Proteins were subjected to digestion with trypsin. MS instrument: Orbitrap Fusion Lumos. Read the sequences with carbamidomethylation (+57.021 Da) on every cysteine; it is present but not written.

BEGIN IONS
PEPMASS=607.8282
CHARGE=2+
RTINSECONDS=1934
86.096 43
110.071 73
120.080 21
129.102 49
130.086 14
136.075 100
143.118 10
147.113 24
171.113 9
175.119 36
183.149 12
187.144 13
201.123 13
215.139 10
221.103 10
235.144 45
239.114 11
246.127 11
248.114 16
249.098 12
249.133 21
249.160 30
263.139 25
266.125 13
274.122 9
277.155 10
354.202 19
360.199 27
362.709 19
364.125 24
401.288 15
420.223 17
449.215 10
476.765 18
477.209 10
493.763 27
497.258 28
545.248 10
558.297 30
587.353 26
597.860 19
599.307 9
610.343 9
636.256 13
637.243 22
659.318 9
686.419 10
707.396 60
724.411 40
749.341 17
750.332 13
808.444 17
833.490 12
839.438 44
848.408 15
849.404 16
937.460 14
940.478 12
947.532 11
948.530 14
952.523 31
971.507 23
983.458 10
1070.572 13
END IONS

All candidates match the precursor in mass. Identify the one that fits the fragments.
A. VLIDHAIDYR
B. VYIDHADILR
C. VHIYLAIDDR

B, peptide VYIDHADILR.

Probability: 99%
Annotated peaks:
- Imm-Y, 136.075
- Imm-H, 110.071
- a2, 235.144
- y7, 839.438
- Imm-L/I, 86.096
- y6, 724.411
- y1, 175.119
- y8, 952.523
- y9 2+, 558.297
- internal YI-CO, 249.160
- y5, 587.353
- b2, 263.139
- y6 2+, 362.709
- y8 2+, 476.765
- y7 2+, 420.223
- y3, 401.288
- internal YI, 277.155